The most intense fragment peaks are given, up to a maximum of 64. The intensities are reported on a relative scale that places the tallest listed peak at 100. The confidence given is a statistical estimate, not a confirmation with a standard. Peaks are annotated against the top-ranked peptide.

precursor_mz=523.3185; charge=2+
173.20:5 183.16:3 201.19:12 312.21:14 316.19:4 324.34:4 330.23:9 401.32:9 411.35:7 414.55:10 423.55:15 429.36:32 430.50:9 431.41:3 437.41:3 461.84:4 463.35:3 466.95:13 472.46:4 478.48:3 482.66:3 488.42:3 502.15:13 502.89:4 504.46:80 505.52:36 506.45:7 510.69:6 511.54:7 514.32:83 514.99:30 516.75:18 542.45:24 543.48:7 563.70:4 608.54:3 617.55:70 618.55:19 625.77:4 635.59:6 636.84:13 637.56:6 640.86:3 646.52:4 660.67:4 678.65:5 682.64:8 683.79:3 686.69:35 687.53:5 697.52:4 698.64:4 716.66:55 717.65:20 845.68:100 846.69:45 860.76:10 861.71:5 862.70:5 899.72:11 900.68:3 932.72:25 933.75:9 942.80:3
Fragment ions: {"504.46": "y4", "617.55": "y5", "716.66": "y6", "845.68": "y7", "423.55": "y7^2", "932.72": "y8", "466.95": "y8^2", "201.19": "b2", "330.23": "b3", "429.36": "b4", "542.45": "b5", "899.72": "b8", "414.55": "y7-H2O^2", "183.16": "b2-H2O", "312.21": "b3-H2O", "411.35": "b4-H2O", "173.20": "a2", "514.32": "prec-H2O^2", "430.50": "b4+i", "505.52": "y4+i", "543.48": "b5+i", "618.55": "y5+i", "717.65": "y6+i", "846.69": "y7+i", "900.68": "b8+i", "933.75": "y8+i"}
Suggested sequence: LSEVLPFLK
Certainty: very high
Monoisotopic mass: 1044.6219 Da
Bonds covered: 6 of 8
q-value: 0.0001
Order taken from the database: P6-L8

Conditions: The sample was obtained from Selaginella moellendorffii. Conditions of this sample: run type: fraction series; material: green tissue; extract: native protein extract, size exclusion chromatography; fraction: SEC fraction 26. Proteolysis: trypsin. The instrument used was Orbitrap Fusion Lumos. MS2 resolution: low (0.5 m/z tolerance).